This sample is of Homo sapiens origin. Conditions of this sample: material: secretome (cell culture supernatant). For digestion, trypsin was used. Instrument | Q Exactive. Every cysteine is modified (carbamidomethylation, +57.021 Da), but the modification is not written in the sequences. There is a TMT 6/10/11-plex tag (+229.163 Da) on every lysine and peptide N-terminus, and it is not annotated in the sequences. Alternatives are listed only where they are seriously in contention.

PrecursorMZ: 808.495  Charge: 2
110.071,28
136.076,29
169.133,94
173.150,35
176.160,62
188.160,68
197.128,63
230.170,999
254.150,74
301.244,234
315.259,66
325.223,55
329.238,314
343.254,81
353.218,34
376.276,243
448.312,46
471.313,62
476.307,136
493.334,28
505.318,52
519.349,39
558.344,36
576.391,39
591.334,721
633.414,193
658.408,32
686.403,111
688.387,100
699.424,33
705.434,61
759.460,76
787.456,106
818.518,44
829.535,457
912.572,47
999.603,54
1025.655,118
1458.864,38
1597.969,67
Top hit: VFDPVPVGVTK
Conf.: 99%
Modifications: only the fixed ones; Matched intensity: 78%; Bonds covered: 8 of 10; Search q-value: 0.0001; Protein's organism: Homo sapiens; Precursor neutral mass: 1614.975 Da; Order not shown by the fragments: P6-V7, V9-T10
Explained peaks:
- 169.133: PV-CO internal
- 197.128: PV internal
- 230.170: tag ion
- 254.150: PVG internal
- 301.244: a1
- 329.238: b1
- 353.218: VPVG internal
- 376.276: y1
- 448.312: a2
- 476.307: b2
- 576.391: y3
- 591.334: b3
- 633.414: y4
- 688.387: b4
- 759.460: a5
- 787.456: b5
- 829.535: y6
- 1025.655: y8